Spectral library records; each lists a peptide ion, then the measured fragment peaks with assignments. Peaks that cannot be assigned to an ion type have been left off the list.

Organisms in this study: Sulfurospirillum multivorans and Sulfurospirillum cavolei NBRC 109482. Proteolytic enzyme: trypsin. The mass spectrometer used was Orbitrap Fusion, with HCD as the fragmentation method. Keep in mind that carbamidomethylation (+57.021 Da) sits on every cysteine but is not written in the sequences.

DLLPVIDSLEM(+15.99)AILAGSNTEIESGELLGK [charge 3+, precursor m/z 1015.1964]
[
129.102 : 0.14 y1-H2O
130.086 : 0.05 y1-NH3
147.113 : 0.06 y1
157.133 : 0.06 internal AI-CO
169.133 : 0.11 internal PV-CO
185.128 : 0.07 internal AI
186.124 : 0.07 y2-H2O
197.128 : 0.17 internal PV
201.123 : 0.46 a2
204.134 : 0.46 y2
216.098 : 0.05 internal NT
219.079 : 0.05 internal M(+15.99)A
229.118 : 1.00 b2
231.098 : 0.05 internal TE
298.212 : 0.05 internal AIL
310.212 : 0.09 internal LPV
316.150 : 0.07 internal IDS
317.219 : 0.22 y3
324.191 : 0.05 b3-H2O
342.202 : 0.36 b3
425.239 : 0.27 internal PVID
430.302 : 0.14 y4
439.255 : 0.06 b4
461.208 : 0.06 internal LEM(+15.99)A
512.272 : 0.05 internal PVIDS
538.324 : 0.11 b5
616.367 : 0.15 y6
625.357 : 0.05 internal PVIDSL
651.407 : 0.07 b6
703.399 : 0.28 y7
832.442 : 0.33 y8
945.526 : 0.25 y9
1074.567 : 0.29 y10
1175.616 : 0.14 y11
1272.636 : 0.05 y12-NH3
1289.655 : 0.11 y12
1295.664 : 0.05 b12-H2O
1313.663 : 0.10 b12
1376.686 : 0.12 y13
1415.699 : 0.11 y14-H2O
1416.695 : 0.13 y14-NH3
1426.750 : 0.07 b13
1433.716 : 0.45 y14
1504.750 : 0.25 y15
1617.830 : 0.20 y16
]
P(correct): 99%

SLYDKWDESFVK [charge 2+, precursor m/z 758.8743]
[
120.081 : 0.29 imm F
129.102 : 0.66 y1-H2O
130.086 : 0.25 y1-NH3
136.076 : 0.63 imm Y
147.113 : 0.52 y1
159.092 : 0.07 imm W
173.129 : 1.00 a2
201.124 : 0.53 b2
228.171 : 0.04 y2-H2O
244.129 : 0.18 internal DK
246.181 : 0.33 y2
279.098 : 0.08 internal YD
364.187 : 0.07 b3
393.250 : 0.08 y3
407.193 : 0.08 internal YDK
430.209 : 0.03 internal DKW
479.214 : 0.10 b4
480.282 : 0.19 y4
519.767 : 0.14 y8^2
577.281 : 0.10 y9^2
591.315 : 0.03 y5-H2O
607.310 : 0.05 b5
609.326 : 0.21 y5
649.807 : 0.04 y10-H2O^2
658.813 : 0.41 y10^2
724.353 : 0.28 y6
749.866 : 0.08 precursor-H2O^2
775.380 : 0.04 b6-H2O
793.390 : 0.10 b6
892.422 : 0.06 y7-H2O
908.421 : 0.08 b7
910.433 : 0.67 y7
1037.460 : 0.07 b8
1038.527 : 0.26 y8
1106.481 : 0.09 b9-H2O
1124.492 : 0.12 b9
1153.555 : 0.35 y9
1253.550 : 0.04 b10-H2O
1271.560 : 0.09 b10
1316.619 : 0.27 y10
1370.630 : 0.04 b11
]
P(correct): 90%